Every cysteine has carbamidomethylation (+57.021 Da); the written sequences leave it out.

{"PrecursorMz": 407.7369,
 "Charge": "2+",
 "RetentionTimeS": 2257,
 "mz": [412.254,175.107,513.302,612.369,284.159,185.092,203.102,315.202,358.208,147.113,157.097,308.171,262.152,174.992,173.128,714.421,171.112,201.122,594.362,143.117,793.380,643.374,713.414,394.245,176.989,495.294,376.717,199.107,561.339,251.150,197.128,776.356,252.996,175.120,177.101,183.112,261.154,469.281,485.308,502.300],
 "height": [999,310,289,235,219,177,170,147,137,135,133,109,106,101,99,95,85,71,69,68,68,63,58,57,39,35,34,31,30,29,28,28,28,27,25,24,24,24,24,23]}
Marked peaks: 147.11 = y1; 315.20 = y3; 412.25 = y4; 513.30 = y5; 612.37 = y6; 713.41 = y7; 203.10 = b2; 201.12 = y2-NH3; 394.25 = y4-H2O; 495.29 = y5-H2O; 594.36 = y6-H2O; 185.09 = b2-H2O; 284.16 = b3-H2O; 175.11 = a2; 171.11 = internal-TP-CO; 199.11 = internal-TP
First choice: TTVTPPAK, 0.99
PTMs: none
Chemical formula: C36H63N9O12
Theoretical neutral mass: 813.4596 Da
Mass error: -0.5 ppm
Intensity explained: 69%
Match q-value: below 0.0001
Protein match: Putative soluble lytic transglycosylase (mltE, Q6MNV6)
Location: 219-226
Organism: Bdellovibrio bacteriovorus
Measured neutral mass: 813.459 Da

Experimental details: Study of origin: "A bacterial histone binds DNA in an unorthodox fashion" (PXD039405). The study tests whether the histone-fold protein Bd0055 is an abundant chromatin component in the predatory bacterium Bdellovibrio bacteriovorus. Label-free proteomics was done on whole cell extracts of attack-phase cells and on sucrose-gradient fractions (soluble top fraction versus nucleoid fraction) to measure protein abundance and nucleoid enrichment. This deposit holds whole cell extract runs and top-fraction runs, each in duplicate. Conditions of this sample: organism: Bdellovibrio bacteriovorus; material: cells; extract: whole cell extract; method: Q Exactive, HCD, 120 min gradient. The protein sample was treated with trypsin for digestion. Which fragmentation method? HCD.